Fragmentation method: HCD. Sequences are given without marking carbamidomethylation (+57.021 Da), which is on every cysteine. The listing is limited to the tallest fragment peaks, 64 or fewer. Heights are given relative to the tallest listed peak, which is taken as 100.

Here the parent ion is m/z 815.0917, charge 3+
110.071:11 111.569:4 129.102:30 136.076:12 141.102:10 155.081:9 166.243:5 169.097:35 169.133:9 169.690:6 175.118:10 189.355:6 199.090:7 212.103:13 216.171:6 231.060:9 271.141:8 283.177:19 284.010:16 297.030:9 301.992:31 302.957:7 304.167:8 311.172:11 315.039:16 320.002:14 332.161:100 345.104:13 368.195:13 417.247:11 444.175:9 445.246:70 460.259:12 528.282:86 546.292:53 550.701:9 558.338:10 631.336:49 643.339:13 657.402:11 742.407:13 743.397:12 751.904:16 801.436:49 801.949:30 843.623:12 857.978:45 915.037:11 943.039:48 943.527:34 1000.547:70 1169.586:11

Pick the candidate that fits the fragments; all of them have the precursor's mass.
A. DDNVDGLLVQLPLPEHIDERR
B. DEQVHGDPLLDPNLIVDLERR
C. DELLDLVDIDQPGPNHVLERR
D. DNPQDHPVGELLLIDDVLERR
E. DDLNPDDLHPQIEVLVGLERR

A
Matched b and y ions: 11 for A, 2 for B, 2 for C, 2 for D and 3 for E.

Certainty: 99%
Marked peaks: Imm-H at 110.071 | y1 at 175.118 | b2 at 231.060 | b3 at 345.104 | b4 at 444.175 | y3 at 460.259 | y10++ at 631.336 | y12-NH3++ at 743.397 | y12++ at 751.904 | y13++ at 801.436 | y14++ at 857.978 | y16++ at 943.039 | y17++ at 1000.547